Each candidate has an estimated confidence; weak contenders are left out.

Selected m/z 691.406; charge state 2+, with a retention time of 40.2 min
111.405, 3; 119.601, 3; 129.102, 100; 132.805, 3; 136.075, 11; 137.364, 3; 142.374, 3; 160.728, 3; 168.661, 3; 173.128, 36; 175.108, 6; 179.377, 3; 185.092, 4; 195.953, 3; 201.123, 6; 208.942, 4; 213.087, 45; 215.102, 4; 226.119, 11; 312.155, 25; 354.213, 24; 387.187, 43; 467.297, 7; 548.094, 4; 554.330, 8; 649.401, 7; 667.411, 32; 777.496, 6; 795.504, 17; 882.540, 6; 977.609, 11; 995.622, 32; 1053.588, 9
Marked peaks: y2 at 175.108; y4 at 387.187; y10 at 1053.588; b2 at 201.123; b5 at 554.330; b7 at 795.504; b8 at 882.540; b9 at 995.622; b7-H2O at 777.496; b9-H2O at 977.609; a2 at 173.128; PDV internal at 312.155; KPQ internal at 354.213; IKPQ internal at 467.297; PQKISI internal at 667.411
Interpretation: SIKPQKISIPDVG (99%)
Formula: C62H108N16O19
Monoisotopic mass: 1380.7977 Da
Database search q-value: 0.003
Source protein: Neuroblast differentiation-associated protein AHNAK (AHNAK, Q09666)
Protein positions: 1445-1457
Protein's organism: Homo sapiens
Order taken from the database: S1-I2, P4-Q5, K6-I7, P10-D11, V12-G13

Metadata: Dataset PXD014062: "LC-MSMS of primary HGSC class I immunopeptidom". Source species: Homo sapiens. Sample details: material: ovarian tumor tissue; clinical group: high-grade serous ovarian carcinoma; extract: MHC class I immunoprecipitated peptides (W6/32). A protease was not used on the sample before the peptides were measured. The peptides were measured on Q Exactive HF.